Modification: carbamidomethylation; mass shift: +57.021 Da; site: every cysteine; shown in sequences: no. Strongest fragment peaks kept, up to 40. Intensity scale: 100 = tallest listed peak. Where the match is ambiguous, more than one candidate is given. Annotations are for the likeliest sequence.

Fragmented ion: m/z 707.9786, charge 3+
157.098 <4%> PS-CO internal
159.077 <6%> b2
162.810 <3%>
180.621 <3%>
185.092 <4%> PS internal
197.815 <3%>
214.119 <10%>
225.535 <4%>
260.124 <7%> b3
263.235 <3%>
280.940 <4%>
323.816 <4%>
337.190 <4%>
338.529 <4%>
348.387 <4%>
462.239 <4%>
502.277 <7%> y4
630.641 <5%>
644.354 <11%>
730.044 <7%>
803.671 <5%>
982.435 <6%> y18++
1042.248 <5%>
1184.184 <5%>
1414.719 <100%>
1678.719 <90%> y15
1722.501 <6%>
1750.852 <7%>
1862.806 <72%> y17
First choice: SATPSPSSSTQEEESDAHFK
Probability correct: 0.60
Neutral mass: 2120.914 Da

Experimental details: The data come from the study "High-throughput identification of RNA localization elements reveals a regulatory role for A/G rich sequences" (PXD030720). Species sampled: Mus musculus. Sample conditions: material: RNA pull-down eluate from differentiated neuronal cell lysate; extract: desthiobiotinylated RNA affinity purification. Protease for the digest: trypsin. The mass spectrometer was Q Exactive HF. Multiply charged fragments may be listed at their singly charged m/z, since the data were charge-deconvoluted.